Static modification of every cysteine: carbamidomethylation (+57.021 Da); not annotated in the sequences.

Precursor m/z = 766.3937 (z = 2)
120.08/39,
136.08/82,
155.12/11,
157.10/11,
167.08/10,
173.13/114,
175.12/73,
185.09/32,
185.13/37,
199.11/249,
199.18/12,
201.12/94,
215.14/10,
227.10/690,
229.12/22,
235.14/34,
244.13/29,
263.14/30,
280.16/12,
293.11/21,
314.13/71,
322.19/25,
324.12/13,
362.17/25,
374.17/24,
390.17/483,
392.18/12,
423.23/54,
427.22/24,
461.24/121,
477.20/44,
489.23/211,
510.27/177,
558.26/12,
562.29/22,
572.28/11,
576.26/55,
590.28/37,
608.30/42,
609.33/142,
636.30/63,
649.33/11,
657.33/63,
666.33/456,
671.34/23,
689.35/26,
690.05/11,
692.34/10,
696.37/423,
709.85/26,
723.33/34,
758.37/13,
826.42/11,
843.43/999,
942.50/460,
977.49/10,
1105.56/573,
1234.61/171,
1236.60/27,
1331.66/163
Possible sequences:
  LSPEYVFSVSTFR	0.99
Molecular formula: C72H106N16O21
Intensity explained: 93%
Bonds covered: 12 of 12
Protein's organism: Homo sapiens
Order not shown by the fragments: none
Fragment annotation: 175.12 [y1], 322.19 [y2], 423.23 [y3], 510.27 [y4], 609.33 [y5], 696.37 [y6], 843.43 [y7], 942.50 [y8], 1105.56 [y9], 1234.61 [y10], 1331.66 [y11], 666.33 [y11^2], 709.85 [y12^2], 201.12 [b2], 427.22 [b4], 590.28 [b5], 689.35 [b6], 657.33 [y11-18^2], 280.16 [b3-18], 671.34 [b6-18], 173.13 [a2], 562.29 [a5], 157.10 [int(SP-28)], 167.08 [int(SP-18)], 185.09 [int(SP)], 199.11 [int(PE-28)], 227.10 [int(PE)], 235.14 [int(YV-28)], 263.14 [int(YV)], 293.11 [int(EY)], 314.13 [int(SPE)], 374.17 [int(EYV-18)], 390.17 [int(PEY)], 392.18 [int(EYV)], 477.20 [int(SPEY)], 489.23 [int(PEYV)], 636.30 [int(PEYVF)], 723.33 [int(PEYVFS)], 120.08 [imm(F)], 136.08 [imm(Y)]

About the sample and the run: Sample origin: Homo sapiens. Which fragmentation method? HCD.